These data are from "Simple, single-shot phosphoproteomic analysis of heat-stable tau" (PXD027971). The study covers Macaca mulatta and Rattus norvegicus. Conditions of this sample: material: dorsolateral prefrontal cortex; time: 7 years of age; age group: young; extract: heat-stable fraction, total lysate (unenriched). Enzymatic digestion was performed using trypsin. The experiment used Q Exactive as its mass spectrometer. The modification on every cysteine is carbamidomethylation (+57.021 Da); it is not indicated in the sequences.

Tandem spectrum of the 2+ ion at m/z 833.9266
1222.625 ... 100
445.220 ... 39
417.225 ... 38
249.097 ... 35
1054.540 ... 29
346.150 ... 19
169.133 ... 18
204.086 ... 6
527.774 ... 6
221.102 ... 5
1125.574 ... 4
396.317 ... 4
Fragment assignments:
- a2, 221.10
- b2, 249.10
- b3, 346.15
- a4, 417.23
- b4, 445.22
- y9++, 527.77
- y9, 1054.54
- y10, 1125.57
- y11, 1222.63
Likeliest peptide: (-17.03)-QHPVPAPAQNQNQVR
Reliability: good
Mods: cyclisation to pyroglutamate on the N-terminus
Chemical formula: C71H111N25O22
Share of listed intensity explained: 91%
Backbone bonds with an ion: 5 of 14
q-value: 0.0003
Measured neutral mass: 1665.839 Da
Residues the ladder does not order: Q1-H2, P7-R15